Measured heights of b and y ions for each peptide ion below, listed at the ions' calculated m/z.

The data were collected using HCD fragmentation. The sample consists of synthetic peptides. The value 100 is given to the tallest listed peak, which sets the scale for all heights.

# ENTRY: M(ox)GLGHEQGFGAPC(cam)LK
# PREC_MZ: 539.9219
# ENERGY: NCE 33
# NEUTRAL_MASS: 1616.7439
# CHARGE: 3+
# m/z (Th)  Relative (%)  ion
147.113  81  y1
205.064  48  b2
256.618  10  b5 2+
260.197  67  y2
318.148  35  b3
321.139  9  b6 2+
323.173  4  y6 2+
375.170  15  b4
385.169  11  b7 2+
396.707  5  y7 2+
413.679  20  b8 2+
425.218  9  y8 2+
487.213  5  b9 2+
512.229  20  b5
515.724  22  b10 2+
551.243  5  b11 2+
588.317  12  y5
641.271  25  b6
645.339  74  y6
735.862  18  y14 2+
769.330  12  b7
826.351  59  b8
849.429  100  y8
973.420  5  b9
1030.441  15  b10
1101.478  17  b11

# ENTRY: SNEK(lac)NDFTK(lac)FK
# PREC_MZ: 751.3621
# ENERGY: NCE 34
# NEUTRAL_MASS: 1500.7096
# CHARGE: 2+
# m/z (Th)  Relative (%)  ion
147.113  64  y1
202.082  65  b2
294.181  46  y2
331.125  30  b3
494.297  38  y3
678.309  6  b10 2+
742.413  36  y5
857.440  54  y6
971.483  100  y7
1171.599  44  y8
1300.642  22  y9

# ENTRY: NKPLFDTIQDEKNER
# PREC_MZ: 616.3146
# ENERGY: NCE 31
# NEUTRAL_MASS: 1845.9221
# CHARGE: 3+
# m/z (Th)  Relative (%)  ion
175.119  7  y1
243.145  13  b2
273.653  1  y4 2+
304.162  3  y2
338.175  3  y5 2+
395.688  1  y6 2+
408.716  1  b7 2+
418.204  8  y3
459.717  3  y7 2+
516.259  3  y8 2+
546.299  10  y4
566.783  8  y9 2+
624.297  8  y10 2+
675.342  14  y5
697.831  32  y11 2+
715.377  2  b6
754.373  16  y12 2+
790.369  22  y6
802.899  100  y13 2+
816.425  4  b7
918.428  29  y7
1031.512  10  y8
1132.559  11  y9
1247.586  10  y10
1394.655  12  y11
1507.739  2  y12

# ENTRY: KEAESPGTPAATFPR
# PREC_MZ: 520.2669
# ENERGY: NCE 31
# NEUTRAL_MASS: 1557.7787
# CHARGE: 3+
# m/z (Th)  Relative (%)  ion
175.119  10  y1
210.124  4  y3 2+
258.145  5  b2
260.648  1  y4 2+
272.172  12  y2
329.182  3  b3
350.169  1  b7 2+
380.211  86  y7 2+
400.693  5  b8 2+
419.240  14  y3
430.735  1  y8 2+
449.219  8  b9 2+
458.225  6  b4
484.738  3  b10 2+
520.288  100  y4
545.257  19  b5
591.325  67  y5
662.362  53  y6
699.331  23  b7
759.415  48  y7
800.378  30  b8
968.468  2  b10

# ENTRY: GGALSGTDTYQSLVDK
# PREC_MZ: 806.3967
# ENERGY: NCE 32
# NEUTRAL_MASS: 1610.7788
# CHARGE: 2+
# m/z (Th)  Relative (%)  ion
115.050  2  b2
147.113  16  y1
186.087  69  b3
262.140  36  y2
299.171  15  b4
361.208  22  y3
386.203  14  b5
443.225  3  b6
474.292  15  y4
544.273  3  b7
561.324  40  y5
659.299  2  b8
689.383  23  y6
713.857  2  y13 2+
852.446  24  y7
953.494  29  y8
1051.469  2  b11
1068.521  32  y9
1169.568  22  y10
1226.590  76  y11
1251.585  2  b13
1313.622  100  y12
1426.706  4  y13

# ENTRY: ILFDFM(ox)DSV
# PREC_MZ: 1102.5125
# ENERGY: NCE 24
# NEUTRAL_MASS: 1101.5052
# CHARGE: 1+
# m/z (Th)  Relative (%)  ion
467.181  51  y4
489.271  20  b4
614.249  48  y5
636.339  42  b5
729.276  38  y6
783.375  55  b6
876.344  100  y7
898.401  94  b7
985.434  97  b8
989.428  19  y8